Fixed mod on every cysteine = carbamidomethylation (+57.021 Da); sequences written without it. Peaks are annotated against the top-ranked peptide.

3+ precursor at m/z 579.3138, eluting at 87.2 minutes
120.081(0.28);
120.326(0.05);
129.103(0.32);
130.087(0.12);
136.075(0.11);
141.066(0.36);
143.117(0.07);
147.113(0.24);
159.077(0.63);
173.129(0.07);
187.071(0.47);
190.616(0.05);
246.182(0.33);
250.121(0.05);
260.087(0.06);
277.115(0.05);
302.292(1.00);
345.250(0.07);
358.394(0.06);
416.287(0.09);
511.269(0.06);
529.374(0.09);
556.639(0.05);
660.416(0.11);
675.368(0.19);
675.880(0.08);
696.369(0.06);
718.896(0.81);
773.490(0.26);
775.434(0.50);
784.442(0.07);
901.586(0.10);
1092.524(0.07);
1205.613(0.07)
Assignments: 120.08 is immonium F; 129.10 is y1-H2O; 130.09 is y1-NH3; 147.11 is y1; 159.08 is a2; 173.13 is y3++; 187.07 is b2; 246.18 is y2; 260.09 is SGD internal; 345.25 is y3; 416.29 is y4; 529.37 is y5; 660.42 is y6; 675.37 is y12++; 718.90 is y13++; 773.49 is y7; 775.43 is y14++; 901.59 is y8
Best match: GELSGDFEKLMLAVVK
Confidence: very strong, 99%
Molecular formula: C78H130N18O24S; Monoisotopic mass: 1734.9226 Da; Mass error: -1.7 ppm; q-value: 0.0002; Species: Homo sapiens

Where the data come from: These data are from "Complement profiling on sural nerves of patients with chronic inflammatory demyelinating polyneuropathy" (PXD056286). Sample organism: Homo sapiens. Conditions of this sample: material: sural nerve. The protease used was trypsin. Fragmentation was carried out by HCD, with Q Exactive HF as the instrument.